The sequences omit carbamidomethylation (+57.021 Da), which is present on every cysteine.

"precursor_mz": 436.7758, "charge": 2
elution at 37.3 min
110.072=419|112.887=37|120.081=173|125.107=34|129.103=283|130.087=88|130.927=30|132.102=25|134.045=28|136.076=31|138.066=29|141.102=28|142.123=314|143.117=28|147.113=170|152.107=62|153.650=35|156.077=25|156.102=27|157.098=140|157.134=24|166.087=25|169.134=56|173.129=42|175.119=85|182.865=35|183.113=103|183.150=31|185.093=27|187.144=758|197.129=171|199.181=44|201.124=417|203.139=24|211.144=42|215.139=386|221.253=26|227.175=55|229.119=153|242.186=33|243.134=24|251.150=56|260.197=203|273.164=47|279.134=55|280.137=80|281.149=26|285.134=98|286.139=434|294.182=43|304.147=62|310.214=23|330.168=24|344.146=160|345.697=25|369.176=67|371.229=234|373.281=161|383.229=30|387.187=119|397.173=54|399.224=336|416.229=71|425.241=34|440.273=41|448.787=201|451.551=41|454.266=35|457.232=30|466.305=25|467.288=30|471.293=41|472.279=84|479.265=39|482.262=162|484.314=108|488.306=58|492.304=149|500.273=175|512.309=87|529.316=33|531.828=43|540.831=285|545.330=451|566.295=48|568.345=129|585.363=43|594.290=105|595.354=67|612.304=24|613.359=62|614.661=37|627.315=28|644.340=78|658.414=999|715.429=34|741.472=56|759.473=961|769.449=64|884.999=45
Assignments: 147.113 = y1 | 260.197 = y2 | 373.281 = y3 | 488.306 = y4 | 545.330 = y5 | 658.414 = y6 | 215.139 = b2 | 500.273 = b5 | 613.359 = b6 | 129.103 = y1-H2O | 130.087 = y1-NH3 | 242.186 = y2-H2O | 371.229 = y7-H2O++ | 197.129 = b2-H2O | 310.214 = b3-H2O | 482.262 = b5-H2O | 187.144 = a2 | 472.279 = a5 | 585.363 = a6 | 199.181 = int. LI-CO | 201.124 = int. DL-CO | 227.175 = int. LI | 229.119 = int. DL | 286.139 = int. LGD | 387.187 = int. TLGD | 399.224 = int. LGDL
Ranking:
1. ITLGDLIK (0.99)
Mods: none
Formula: C40H73N9O12
Calculated monoisotopic mass: 871.5379 Da
Bonds covered: 6 of 7

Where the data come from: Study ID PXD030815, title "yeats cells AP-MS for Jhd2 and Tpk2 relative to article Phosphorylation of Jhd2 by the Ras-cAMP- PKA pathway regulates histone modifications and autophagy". The material is from Saccharomyces cerevisiae. The sample: material: affinity-purified protein complexes from cell lysate; medium: YPD rich medium; time: grown to OD600 1.0; extract: anti-FLAG or IgG bead affinity purification, on-bead trypsin digest. Proteolysis was carried out with trypsin. Acquisition details: instrument Q Exactive HF, fragmentation HCD.